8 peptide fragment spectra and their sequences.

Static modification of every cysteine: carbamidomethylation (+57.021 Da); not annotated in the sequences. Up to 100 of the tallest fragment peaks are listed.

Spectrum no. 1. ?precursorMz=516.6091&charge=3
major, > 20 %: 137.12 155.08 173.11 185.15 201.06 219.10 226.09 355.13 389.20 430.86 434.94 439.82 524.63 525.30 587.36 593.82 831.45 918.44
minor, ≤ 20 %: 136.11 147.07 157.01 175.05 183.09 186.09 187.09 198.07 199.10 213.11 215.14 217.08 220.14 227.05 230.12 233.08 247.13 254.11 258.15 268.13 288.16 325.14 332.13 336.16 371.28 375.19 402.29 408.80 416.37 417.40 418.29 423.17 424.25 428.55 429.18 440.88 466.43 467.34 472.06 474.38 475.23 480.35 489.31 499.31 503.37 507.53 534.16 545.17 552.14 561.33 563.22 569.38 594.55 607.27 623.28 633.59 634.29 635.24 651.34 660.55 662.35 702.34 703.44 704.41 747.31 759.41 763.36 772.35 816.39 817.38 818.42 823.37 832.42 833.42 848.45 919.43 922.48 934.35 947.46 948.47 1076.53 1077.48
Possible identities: {"FVPQEMGPHTVAVK(+8)": "99%"}
Formula: C64[13C]6H110N16[15N]2O19S | Mass error: -0.2 ppm | Backbone bonds with an ion: 11 of 13
Assignments: 137.12 y1-18; 155.08 y1; 219.10 a2; 230.12 b2-17; 247.13 b2; 254.11 y2; 325.14 y3; 408.80 y8^2; 424.25 y4; 434.94 b8-18^2 or y12^3; 474.38 y9^2; 525.30 y5; 651.34 y12^2; 662.35 y6; 759.41 y7; 772.35 b7-17; 816.39 y8; 947.46 y9; 948.47 y9+i; 1076.53 y10; 1077.48 y10+i

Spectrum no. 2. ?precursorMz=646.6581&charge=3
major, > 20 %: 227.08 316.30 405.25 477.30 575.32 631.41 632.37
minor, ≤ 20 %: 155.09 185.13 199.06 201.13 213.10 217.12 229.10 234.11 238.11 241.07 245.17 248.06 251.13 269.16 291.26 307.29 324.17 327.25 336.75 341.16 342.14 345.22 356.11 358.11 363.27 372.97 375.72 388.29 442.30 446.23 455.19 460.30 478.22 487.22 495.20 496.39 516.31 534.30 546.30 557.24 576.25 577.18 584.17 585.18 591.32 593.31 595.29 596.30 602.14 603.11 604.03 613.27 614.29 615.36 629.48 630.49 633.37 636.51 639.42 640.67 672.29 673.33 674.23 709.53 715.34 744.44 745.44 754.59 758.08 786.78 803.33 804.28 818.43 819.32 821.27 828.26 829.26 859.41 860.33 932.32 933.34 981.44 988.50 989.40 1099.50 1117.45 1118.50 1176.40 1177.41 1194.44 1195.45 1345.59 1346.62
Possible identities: {"ETK(+8)PEPMEEDLPENK(+8)K(+8)": "99%"}
Formula: C63[13C]18H132N14[15N]6O31S | Mass error: +0.5 ppm | Backbone bonds with an ion: 10 of 15
Assignments: 155.09 y1; 213.10 b2-18; 291.26 y2; 316.30 y5^2; 388.29 y3-17; 405.25 y3; 446.23 b4-18; 495.20 y8^2; 516.31 y4-18; 534.30 y4; 575.32 b5-18; 593.31 b5; 631.41 y5; 632.37 y5+i; 672.29 b6-18; 744.44 y6; 803.33 b7-18; 821.27 b7; 859.41 y7; 860.33 y7+i; 988.50 y8; 989.40 y8+i; 1099.50 y9-18; 1117.45 y9; 1118.50 y9+i; 1194.44 b10; 1195.45 b10+i; 1345.59 y11; 1346.62 y11+i

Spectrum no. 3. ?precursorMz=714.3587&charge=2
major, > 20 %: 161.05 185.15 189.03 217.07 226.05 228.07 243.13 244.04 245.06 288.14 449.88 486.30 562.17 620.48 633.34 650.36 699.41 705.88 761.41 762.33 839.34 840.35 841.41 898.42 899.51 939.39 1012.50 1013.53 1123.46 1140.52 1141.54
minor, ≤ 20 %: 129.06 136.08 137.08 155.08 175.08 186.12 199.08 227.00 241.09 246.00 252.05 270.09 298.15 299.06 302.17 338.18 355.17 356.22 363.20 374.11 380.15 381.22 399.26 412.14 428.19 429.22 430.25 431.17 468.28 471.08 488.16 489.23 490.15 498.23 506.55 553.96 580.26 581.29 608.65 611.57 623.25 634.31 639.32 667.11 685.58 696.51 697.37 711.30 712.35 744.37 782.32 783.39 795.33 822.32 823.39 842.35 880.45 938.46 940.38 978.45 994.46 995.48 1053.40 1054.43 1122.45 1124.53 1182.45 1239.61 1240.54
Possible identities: {"GMVQNHQFSTLR(+10)": "99%"}
Formula: C54[13C]6H96N16[15N]4O18S | Mass error: +1.0 ppm | Backbone bonds with an ion: 10 of 11
Assignments: 161.05 a2; 185.15 y1; 189.03 b2; 270.09 b3-18; 288.14 b3; 298.15 y2; 399.26 y3; 449.88 y7^2; 468.28 y4-18; 486.30 y4; 620.48 y10^2; 633.34 y5; 634.31 y5+i; 744.37 y6-17; 761.41 y6; 762.33 y6+i; 795.33 b7; 880.45 y7-18; 898.42 y7; 899.51 y7+i; 994.46 y8-18; 995.48 y8-17; 1012.50 y8; 1013.53 y8+i; 1140.52 y9; 1141.54 y9+i; 1239.61 y10

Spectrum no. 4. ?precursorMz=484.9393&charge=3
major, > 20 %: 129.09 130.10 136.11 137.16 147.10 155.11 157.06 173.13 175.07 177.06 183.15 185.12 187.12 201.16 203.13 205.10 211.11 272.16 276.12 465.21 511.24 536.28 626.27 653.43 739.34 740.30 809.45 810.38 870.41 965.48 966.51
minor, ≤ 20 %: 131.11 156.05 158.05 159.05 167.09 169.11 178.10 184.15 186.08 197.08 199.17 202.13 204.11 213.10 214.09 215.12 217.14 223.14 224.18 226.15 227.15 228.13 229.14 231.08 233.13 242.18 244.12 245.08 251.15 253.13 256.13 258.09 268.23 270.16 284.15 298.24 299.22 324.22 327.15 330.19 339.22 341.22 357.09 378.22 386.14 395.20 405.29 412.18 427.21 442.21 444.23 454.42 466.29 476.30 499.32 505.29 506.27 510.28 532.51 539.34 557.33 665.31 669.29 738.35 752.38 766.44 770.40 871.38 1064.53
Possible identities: {"GFALVGVGSEASSK(+8)K(+8)": "99%"}
Formula: C51[13C]12H105N13[15N]4O21 | Mass error: +0.4 ppm | Backbone bonds with an ion: 11 of 14
Assignments: 137.16 y1-18; 155.11 y1; 177.06 a2; 187.12 b2-18; 205.10 b2; 258.09 b3-18; 276.12 b3; 378.22 y3; 405.29 y8^2; 465.21 y4; 536.28 y5; 665.31 y6; 752.38 y7; 770.40 b9-18; 809.45 y8; 810.38 y8+i; 965.48 y10; 966.51 y10+i; 1064.53 y11

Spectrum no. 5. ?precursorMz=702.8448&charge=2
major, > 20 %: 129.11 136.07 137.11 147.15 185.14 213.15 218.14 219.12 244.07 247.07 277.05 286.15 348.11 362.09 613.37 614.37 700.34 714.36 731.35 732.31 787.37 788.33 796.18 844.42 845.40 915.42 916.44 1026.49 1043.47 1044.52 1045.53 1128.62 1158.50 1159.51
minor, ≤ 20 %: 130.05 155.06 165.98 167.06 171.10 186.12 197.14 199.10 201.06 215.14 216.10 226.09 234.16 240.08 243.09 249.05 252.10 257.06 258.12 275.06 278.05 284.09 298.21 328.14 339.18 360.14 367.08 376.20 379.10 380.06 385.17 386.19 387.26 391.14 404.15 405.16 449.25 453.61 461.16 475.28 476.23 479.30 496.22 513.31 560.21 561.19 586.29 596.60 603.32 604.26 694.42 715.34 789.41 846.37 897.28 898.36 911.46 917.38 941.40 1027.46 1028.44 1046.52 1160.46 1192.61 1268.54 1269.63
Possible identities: {"VFDQQSSPMVTR(+10)": "99%"}
Formula: C53[13C]6H95N13[15N]4O20S | Mass error: +0.6 ppm | Backbone bonds with an ion: 9 of 11
Assignments: 185.14 y1; 219.12 a2; 247.07 b2; 286.15 y2; 362.09 b3; 385.17 y3; 613.37 y5; 614.37 y5+i; 700.34 y6; 787.37 y7; 788.33 y7+i; 898.36 y8-17; 915.42 y8; 1026.49 y9-17; 1043.47 y9; 1158.50 y10; 1159.51 y10+i

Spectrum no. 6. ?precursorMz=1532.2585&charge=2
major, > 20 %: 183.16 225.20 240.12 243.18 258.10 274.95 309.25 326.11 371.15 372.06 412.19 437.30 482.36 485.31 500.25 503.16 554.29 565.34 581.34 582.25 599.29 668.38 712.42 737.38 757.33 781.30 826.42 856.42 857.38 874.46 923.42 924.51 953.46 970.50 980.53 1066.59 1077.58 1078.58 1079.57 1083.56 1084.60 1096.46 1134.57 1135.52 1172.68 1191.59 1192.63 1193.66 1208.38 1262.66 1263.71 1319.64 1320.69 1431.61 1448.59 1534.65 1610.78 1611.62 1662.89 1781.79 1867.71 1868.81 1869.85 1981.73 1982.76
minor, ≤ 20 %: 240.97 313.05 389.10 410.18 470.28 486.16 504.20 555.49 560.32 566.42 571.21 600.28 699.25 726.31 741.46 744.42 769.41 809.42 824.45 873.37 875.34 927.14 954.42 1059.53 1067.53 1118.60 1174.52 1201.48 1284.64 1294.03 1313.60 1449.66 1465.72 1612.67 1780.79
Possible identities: {"ELEQVCNPIISGLYQGAGGPGPGGFGAQGPK(+8)": "99%"}
Formula: C128[13C]6H207N35[15N]2O43S | Mass error: +0.4 ppm | Backbone bonds with an ion: 21 of 30
Assignments: 225.20 b2-18; 243.18 b2; 309.25 y3; 437.30 y4; 500.25 b4; 565.34 y6; 566.42 y6+i; 571.21 a5; 581.34 b5-18; 599.29 b5; 600.28 b5+i; 712.42 y7; 769.41 y8; 809.42 y9-17; 826.42 y9; 856.42 b7-17; 873.37 b7; 923.42 y10; 924.51 y10+i; 953.46 b8-17; 970.50 b8; 980.53 y11; 1059.53 y12-18; 1066.59 b9-17; 1067.53 b9-17+i; 1077.58 y12; 1078.58 y12+i; 1083.56 b9; 1134.57 y13; 1135.52 y13+i; 1174.52 y14-17; 1191.59 y14; 1192.63 y14+i; 1262.66 y15; 1263.71 y15+i; 1319.64 y16; 1610.78 y18; 1780.79 y20

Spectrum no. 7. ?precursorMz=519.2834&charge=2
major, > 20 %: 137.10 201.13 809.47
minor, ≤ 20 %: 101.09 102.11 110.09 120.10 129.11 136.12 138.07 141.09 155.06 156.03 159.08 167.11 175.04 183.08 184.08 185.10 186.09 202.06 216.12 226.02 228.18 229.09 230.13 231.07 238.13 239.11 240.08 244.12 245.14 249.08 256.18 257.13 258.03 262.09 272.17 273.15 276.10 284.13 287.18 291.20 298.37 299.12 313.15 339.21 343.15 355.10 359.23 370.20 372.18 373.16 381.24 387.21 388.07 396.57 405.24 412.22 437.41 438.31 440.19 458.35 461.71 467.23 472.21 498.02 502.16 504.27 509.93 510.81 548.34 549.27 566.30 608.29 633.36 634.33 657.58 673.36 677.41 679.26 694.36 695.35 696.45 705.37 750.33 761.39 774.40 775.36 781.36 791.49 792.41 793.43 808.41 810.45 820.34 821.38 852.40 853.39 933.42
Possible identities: {"DLNEQFK(+8)K(+8)": "99%"}
Formula: C33[13C]12H72N8[15N]4O15 | Mass error: -0.2 ppm | Backbone bonds with an ion: 6 of 7
Assignments: 120.10 immonium F; 137.10 y1-18; 155.06 y1; 201.13 a2; 229.09 b2; 284.13 y4^2; 291.20 y2; 343.15 b3; 438.31 y3; 472.21 b4; 549.27 y4-17; 566.30 y4; 677.41 y5-18; 695.35 y5; 696.45 y5+i; 792.41 y6-17; 793.43 y6-17+i; 809.47 y6; 810.45 y6+i

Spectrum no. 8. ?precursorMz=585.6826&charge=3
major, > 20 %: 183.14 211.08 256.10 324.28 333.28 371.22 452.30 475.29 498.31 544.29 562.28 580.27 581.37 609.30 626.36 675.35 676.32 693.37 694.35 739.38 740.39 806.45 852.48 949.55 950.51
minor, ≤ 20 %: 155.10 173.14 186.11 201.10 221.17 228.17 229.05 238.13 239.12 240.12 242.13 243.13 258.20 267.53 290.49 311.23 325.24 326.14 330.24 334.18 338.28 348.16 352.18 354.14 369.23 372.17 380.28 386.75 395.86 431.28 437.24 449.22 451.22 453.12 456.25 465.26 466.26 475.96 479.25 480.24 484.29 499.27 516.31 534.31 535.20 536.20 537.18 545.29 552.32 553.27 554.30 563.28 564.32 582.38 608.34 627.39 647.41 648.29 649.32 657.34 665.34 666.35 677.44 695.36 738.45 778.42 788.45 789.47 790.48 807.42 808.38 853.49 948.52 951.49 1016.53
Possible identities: {"MPLHTIIPLLQELTK(+8)": "99%"}
Formula: C75[13C]6H139N17[15N]2O21S | Mass error: +0.2 ppm | Backbone bonds with an ion: 12 of 14
Assignments: 155.10 y1; 201.10 a2; 211.08 b2-18; 229.05 b2; 238.13 y2-18; 239.12 y2-17; 256.10 y2; 352.18 y3-17; 369.23 y3; 451.22 a4; 452.30 b8^2; 475.29 y8^2; 479.25 b4; 498.31 y4; 499.27 y4+i; 552.32 a5; 562.28 b5-18; 563.28 b5-18+i; 580.27 b5; 608.34 y5-18; 609.30 y5-17; 626.36 y5; 627.39 y5+i; 665.34 a6; 675.35 b6-18; 676.32 b6-18+i; 693.37 b6; 739.38 y6; 740.39 y6+i; 788.45 b7-18; 806.45 b7; 807.42 b7+i; 852.48 y7; 853.49 y7+i; 949.55 y8; 950.51 y8+i; 1016.53 b9

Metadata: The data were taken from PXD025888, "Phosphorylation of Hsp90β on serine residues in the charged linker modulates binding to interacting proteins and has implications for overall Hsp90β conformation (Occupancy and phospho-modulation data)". The sample was taken from Homo sapiens. For these measurements the instrument was Orbitrap Fusion. Fragment m/z values are accurate only to about 0.5.